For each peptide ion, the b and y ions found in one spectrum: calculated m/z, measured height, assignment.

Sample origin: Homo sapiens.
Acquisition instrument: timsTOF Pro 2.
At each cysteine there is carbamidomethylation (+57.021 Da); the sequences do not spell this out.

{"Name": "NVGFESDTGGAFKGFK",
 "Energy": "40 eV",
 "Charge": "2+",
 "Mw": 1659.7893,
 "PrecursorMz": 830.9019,
 "m_z": [271.140, 351.203, 418.208, 479.298, 547.251, 626.366, 754.425, 811.446, 912.494, 1114.553, 1182.506, 1243.595, 1447.685],
 "I": [190, 1000, 811, 172, 172, 172, 828, 638, 621, 793, 552, 172, 379],
 "ion": ["b3", "y3", "b4", "y4", "b5", "y5", "y7", "y8", "y9", "y11", "b12", "y12", "y14"]}

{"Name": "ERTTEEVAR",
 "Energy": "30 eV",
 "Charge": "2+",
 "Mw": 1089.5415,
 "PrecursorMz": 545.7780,
 "m_z": [345.224, 474.267, 704.357, 746.332, 805.405, 916.437],
 "I": [912, 597, 667, 404, 193, 1000],
 "ion": ["y3", "y4", "y6", "b6", "y7", "b8"]}

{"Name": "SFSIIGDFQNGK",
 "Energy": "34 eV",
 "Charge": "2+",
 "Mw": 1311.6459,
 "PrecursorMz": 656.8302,
 "m_z": [235.108, 322.140, 435.224, 593.304, 708.331, 765.353, 878.437, 991.521, 1078.553],
 "I": [708, 319, 319, 333, 1000, 736, 319, 542, 153],
 "ion": ["b2", "b3", "b4", "y5", "y6", "y7", "y8", "y9", "y10"]}

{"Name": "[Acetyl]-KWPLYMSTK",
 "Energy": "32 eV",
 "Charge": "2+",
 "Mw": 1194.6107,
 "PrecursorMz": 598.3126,
 "m_z": [335.193, 466.233, 629.296, 742.380, 839.433, 1025.512],
 "I": [593, 185, 944, 407, 1000, 907],
 "ion": ["y3", "y4", "y5", "y6", "y7", "y8"]}

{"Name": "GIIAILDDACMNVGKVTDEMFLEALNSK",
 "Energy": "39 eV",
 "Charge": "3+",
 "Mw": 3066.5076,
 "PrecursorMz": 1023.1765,
 "m_z": [355.234, 461.272, 468.318, 581.402, 661.352, 841.427, 882.493, 921.504, 1181.587, 1300.606, 1392.666],
 "I": [135, 1000, 135, 351, 297, 297, 622, 365, 297, 149, 135],
 "ion": ["b4", "y4", "b5", "b6", "y6", "y15^2+", "b9", "y8", "y10", "y23^2+", "y25^2+"]}

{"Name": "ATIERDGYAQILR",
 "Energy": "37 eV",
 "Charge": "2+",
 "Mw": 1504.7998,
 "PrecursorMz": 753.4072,
 "m_z": [529.346, 571.320, 600.383, 686.347, 820.468, 935.495, 977.469, 1105.527, 1218.611, 1220.638, 1333.722],
 "I": [271, 229, 1000, 208, 979, 271, 250, 458, 229, 479, 917],
 "ion": ["y4", "b5", "y5", "b6", "y7", "y8", "b9", "b10", "b11", "y10", "y11"]}

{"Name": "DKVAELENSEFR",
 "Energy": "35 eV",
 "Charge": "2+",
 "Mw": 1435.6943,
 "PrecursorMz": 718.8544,
 "m_z": [322.187, 343.198, 414.235, 538.262, 543.277, 652.305, 785.404, 894.432, 1023.474, 1094.511, 1193.580],
 "I": [672, 828, 422, 703, 172, 375, 1000, 359, 234, 703, 203],
 "ion": ["y2", "b3", "b4", "y4", "b5", "y5", "b7", "y7", "y8", "y9", "y10"]}

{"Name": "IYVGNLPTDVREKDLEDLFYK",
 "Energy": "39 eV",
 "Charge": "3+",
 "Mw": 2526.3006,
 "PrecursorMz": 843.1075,
 "m_z": [277.155, 310.176, 376.223, 457.245, 547.287, 570.329, 660.372, 685.356, 743.407, 777.912, 814.398, 858.472, 927.482, 934.475, 991.017, 1048.039, 1072.567, 1076.550, 1126.084, 1191.105, 1207.616, 1299.647],
 "I": [820, 577, 513, 654, 564, 833, 603, 590, 564, 731, 397, 449, 461, 782, 705, 1000, 141, 756, 705, 410, 282, 128],
 "ion": ["b2", "y2", "b3", "y3", "b5", "y4", "b6", "y5", "b13^2+", "y12^2+", "y6", "b8", "y7", "y15^2+", "y16^2+", "y17^2+", "b10", "y18^2+", "y19^2+", "b20^2+", "y20^2+", "y10"]}

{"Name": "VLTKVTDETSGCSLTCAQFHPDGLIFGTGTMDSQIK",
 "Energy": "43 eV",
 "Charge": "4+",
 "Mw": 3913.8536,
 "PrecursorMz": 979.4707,
 "m_z": [388.255, 475.287, 494.271, 537.787, 541.371, 590.314, 592.784, 642.419, 649.326, 689.830, 721.355, 757.445, 796.895, 822.403, 879.424, 980.472, 982.483, 987.536, 1037.493, 1046.512, 1074.568, 1082.031, 1118.522, 1131.589, 1162.046, 1184.562, 1212.570, 1269.112, 1309.615, 1312.628, 1366.157, 1439.691],
 "I": [229, 385, 667, 396, 104, 427, 219, 219, 344, 271, 292, 469, 729, 104, 229, 292, 1000, 406, 240, 115, 250, 135, 365, 552, 688, 312, 469, 104, 354, 219, 125, 219],
 "ion": ["y3", "y4", "b9^2+", "b10^2+", "b5", "y5", "y11^2+", "b6", "y12^2+", "b13^2+", "y6", "b7", "b15^2+", "y7", "y8", "y9", "y18^2+", "b9", "y10", "y19^2+", "b10", "y20^2+", "b20^2+", "b11", "y21^2+", "y11", "y22^2+", "y23^2+", "b24^2+", "y24^2+", "b25^2+", "b26^2+"]}

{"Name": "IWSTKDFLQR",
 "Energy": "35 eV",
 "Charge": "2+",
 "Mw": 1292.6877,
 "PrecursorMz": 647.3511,
 "m_z": [300.171, 303.178, 416.262, 563.330, 678.357, 731.372, 806.452, 878.441, 907.500, 991.525, 994.532, 1180.611],
 "I": [672, 233, 207, 1000, 491, 103, 293, 112, 250, 172, 612, 388],
 "ion": ["b2", "y2", "y3", "y4", "y5", "b6", "y6", "b7", "y7", "b8", "y8", "y9"]}

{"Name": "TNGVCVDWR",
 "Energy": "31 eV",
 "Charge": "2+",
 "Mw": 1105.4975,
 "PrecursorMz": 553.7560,
 "m_z": [273.119, 361.198, 372.188, 476.225, 532.218, 575.294, 631.287, 735.324, 834.393, 891.414],
 "I": [517, 1000, 308, 183, 200, 233, 458, 892, 458, 700],
 "ion": ["b3", "y2", "b4", "y3", "b5", "y4", "b6", "y5", "y6", "y7"]}